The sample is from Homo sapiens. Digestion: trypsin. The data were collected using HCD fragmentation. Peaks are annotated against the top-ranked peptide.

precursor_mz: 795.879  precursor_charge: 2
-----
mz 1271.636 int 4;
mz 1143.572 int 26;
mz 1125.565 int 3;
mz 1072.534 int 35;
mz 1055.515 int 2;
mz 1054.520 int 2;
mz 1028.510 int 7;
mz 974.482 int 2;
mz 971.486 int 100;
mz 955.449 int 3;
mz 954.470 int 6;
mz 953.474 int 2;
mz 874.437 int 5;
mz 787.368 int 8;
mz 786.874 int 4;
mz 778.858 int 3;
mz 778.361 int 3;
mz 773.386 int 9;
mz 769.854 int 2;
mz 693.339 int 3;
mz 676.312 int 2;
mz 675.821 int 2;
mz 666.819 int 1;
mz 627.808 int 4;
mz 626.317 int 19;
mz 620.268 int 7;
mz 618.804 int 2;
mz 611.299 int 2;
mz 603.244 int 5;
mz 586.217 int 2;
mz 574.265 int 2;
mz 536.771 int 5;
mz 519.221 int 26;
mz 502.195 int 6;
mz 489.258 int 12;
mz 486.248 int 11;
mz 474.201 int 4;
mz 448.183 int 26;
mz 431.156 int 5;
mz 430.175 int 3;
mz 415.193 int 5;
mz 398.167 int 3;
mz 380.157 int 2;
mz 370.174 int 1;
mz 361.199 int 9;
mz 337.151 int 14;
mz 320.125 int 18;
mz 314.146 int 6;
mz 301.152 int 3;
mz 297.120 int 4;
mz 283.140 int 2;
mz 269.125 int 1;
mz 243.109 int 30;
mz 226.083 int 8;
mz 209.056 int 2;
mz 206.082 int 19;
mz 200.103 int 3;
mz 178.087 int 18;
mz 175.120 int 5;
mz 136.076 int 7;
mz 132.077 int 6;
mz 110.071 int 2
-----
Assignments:
y1: 175.12
y2: 361.20
y3: 489.26
y4: 626.32
y5: 773.39
y6: 874.44
y7: 971.49
y7++: 486.25
y8: 1072.53
y8++: 536.77
y9: 1143.57
y10: 1271.64
y11++: 693.34
b1: 206.08
b2: 320.13
b3: 448.18
b4: 519.22
b5: 620.27
y7-H2O: 953.47
y8-H2O: 1054.52
y8-NH3: 1055.52
y9-H2O: 1125.57
y10-NH3++: 627.81
b3-H2O: 430.18
b3-NH3: 431.16
b4-NH3: 502.20
b5-NH3: 603.24
a1: 178.09
precursor-H2O++: 786.87
precursor-NH3++: 787.37
int. QA: 200.10
int. NQ: 243.11
int. QAT-H2O: 283.14
int. QAT: 301.15
int. NQA: 314.15
int. NQAT: 415.19
int. PTFHQ: 611.30
Imm-H: 110.07
Imm-Y: 136.08
Proposed sequence: (+42.01)-YNQATPTFHQWR
Match confidence: 0.99
Could also be: none
Modified residues: acetylation on the N-terminus
Formula: C73H99N21O20
Backbone bonds with an ion: 11 of 11
Source protein: Ena/VASP-like protein (EVL, Q9UI08)
Species: Homo sapiens
Order taken from the database: none